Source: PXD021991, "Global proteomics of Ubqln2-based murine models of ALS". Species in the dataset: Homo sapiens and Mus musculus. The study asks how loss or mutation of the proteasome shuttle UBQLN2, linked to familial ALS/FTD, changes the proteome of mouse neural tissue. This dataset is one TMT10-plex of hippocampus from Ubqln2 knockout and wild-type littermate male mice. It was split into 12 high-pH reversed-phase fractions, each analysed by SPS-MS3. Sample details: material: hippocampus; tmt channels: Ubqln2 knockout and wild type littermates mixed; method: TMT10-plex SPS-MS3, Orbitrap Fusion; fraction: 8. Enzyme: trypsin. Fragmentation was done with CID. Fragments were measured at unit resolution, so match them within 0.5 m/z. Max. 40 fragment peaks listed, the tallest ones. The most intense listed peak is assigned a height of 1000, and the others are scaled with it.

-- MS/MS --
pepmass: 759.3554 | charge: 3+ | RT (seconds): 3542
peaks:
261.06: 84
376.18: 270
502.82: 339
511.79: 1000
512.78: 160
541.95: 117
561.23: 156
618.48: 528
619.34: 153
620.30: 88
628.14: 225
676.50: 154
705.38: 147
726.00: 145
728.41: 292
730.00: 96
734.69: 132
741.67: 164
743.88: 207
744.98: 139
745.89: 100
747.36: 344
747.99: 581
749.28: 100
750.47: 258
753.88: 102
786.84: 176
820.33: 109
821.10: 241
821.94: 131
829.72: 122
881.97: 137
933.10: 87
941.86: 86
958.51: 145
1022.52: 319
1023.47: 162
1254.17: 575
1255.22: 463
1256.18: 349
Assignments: y1+ (376.18), y3+ (561.23), y4+ (618.48), y5+ (705.38), y8+ (1022.52), y8++ (511.79), y12++ (728.41), y18++ (958.51), b9++ (541.95), b11++ (628.14), b12++ (676.50), b15++ (829.72), b18-H2O++ (941.86), y4+ isotope (619.34), y8+ isotope (1023.47)
Candidate: [TMT6plex]-MGGGGTMNM[Oxidation]GDPYGSGGQK[TMT6plex] (prob. 60%); else [TMT6plex]-MGGGGTM[Oxidation]NMGDPYGSGGQK[TMT6plex] (prob. 15%); else [TMT6plex]-M[Oxidation]GGGGTMNMGDPYGSGGQK[TMT6plex] (prob. 10%)
Protein: Splicing factor, proline- and glutamine-rich (Sfpq, Q8VIJ6)
Position in protein: 604-622
Taxon: Mus musculus
Measured neutral mass: 2275.044 Da